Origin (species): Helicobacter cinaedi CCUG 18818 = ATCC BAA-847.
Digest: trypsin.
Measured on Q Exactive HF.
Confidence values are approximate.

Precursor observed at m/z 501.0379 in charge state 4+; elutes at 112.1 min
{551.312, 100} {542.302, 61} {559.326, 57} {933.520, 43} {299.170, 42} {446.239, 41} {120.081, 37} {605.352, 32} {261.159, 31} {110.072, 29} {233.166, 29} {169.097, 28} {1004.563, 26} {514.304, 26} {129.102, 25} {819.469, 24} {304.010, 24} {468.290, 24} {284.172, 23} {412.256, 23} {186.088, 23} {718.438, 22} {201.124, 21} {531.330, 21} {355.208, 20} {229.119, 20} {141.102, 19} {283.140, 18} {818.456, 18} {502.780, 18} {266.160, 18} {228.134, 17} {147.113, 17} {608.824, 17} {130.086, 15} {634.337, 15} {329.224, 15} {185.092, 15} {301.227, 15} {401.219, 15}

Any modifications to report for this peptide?
No modification to report.

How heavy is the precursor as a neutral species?
Take the m/z, subtract 1.00728, multiply what remains by 4, and you get 2000.122 Da.

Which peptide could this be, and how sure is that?
FLANLIIDPANTLHLAHK
Confidence: 99%
Competing matches: none in contention

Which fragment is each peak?
| m/z | ion |
|---|---|
| 147.113 | y1 |
| 284.172 | y2 |
| 355.208 | y3 |
| 468.290 | y4 |
| 605.352 | y5 |
| 718.438 | y6 |
| 819.469 | y7 |
| 933.520 | y8 |
| 1004.563 | y9 |
| 502.780 | y9 2+ |
| 551.312 | y10 2+ |
| 608.824 | y11 2+ |
| 261.159 | b2 |
| 446.239 | b4 |
| 559.326 | b5 |
| 129.102 | y1-H2O |
| 130.086 | y1-NH3 |
| 266.160 | y2-H2O |
| 542.302 | b5-NH3 |
| 233.166 | a2 |
| 531.330 | a5 |
| 141.102 | internal PA-CO |
| 169.097 | internal PA |
| 186.088 | internal AN |
| 201.124 | internal ID-CO |
| 228.134 | internal NL |
| 229.119 | internal ID |
| 283.140 | internal PAN |
| 299.170 | internal LAN |
| 412.256 | internal LANL |
| 110.072 | imm(H) |
| 120.081 | imm(F) |

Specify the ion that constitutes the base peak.
The identity of the m/z 551.312 peak is y10 2+: the last 10 residues (PANTLHLAHK), charge 2+.

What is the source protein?
Ubiquinol cytochrome c oxidoreductase (HCBAA847_0085, A0AAI8MKV5), residues 109 to 126; the same sequence is also encoded elsewhere (other genes: 1).

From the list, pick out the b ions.
b2, b4 and b5.

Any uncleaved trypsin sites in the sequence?
There are none.